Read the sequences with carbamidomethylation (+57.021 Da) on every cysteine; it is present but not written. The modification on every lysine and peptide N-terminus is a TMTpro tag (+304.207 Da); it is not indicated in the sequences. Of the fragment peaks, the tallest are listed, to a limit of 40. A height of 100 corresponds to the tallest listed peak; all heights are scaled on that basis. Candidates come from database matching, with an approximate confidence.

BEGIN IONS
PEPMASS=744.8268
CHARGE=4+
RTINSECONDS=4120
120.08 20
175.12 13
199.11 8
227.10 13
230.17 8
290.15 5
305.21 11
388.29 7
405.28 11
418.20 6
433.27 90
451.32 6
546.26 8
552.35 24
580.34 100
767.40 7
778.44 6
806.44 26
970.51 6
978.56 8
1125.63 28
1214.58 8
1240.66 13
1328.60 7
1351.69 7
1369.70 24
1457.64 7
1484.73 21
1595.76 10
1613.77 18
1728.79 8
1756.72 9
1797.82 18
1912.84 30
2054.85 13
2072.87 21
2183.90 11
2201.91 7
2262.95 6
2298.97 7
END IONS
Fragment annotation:
175.12	y1 +R
290.15	y2 +D
418.20	y3 +Q
546.26	y4 +Q
978.56	y5 +K
1125.63	y6 +F
1240.66	y7 +D
1369.70	y8 +E
1484.73	y9 +D
1613.77	y10 +E
1728.79	y11 +D
433.27	b1 +Q
580.34	b2 +F
806.44	b4 +PE
1351.69	y8-H2O
1595.76	y10-H2O
1797.82	y12-H3PO4
1912.84	y13-H3PO4
2072.87	y14-H3PO4
2201.91	y15-H3PO4
2298.97	y16-H3PO4
405.28	a1
552.35	a2
778.44	a4
199.11	internal-PE-CO
227.10	internal-PE
120.08	Imm-F
305.21	intact tag
Peptide: QFPECDS(+79.97)DEDEDFKQQDR
Estimated confidence: 99%
Modifications: phosphorylation on S7
Precursor mass error: +0.1 ppm
Backbone bonds with an ion: 14 of 17
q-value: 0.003
Stretches of unproven order: P3-E4, C5-S7

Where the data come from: The material is from Mus musculus. Sample conditions: material: chondrocytes; extract: phosphopeptide enriched (Fe-NTA); fraction: 08. Protease for the digest: trypsin. The peptides were measured on Orbitrap Fusion Lumos.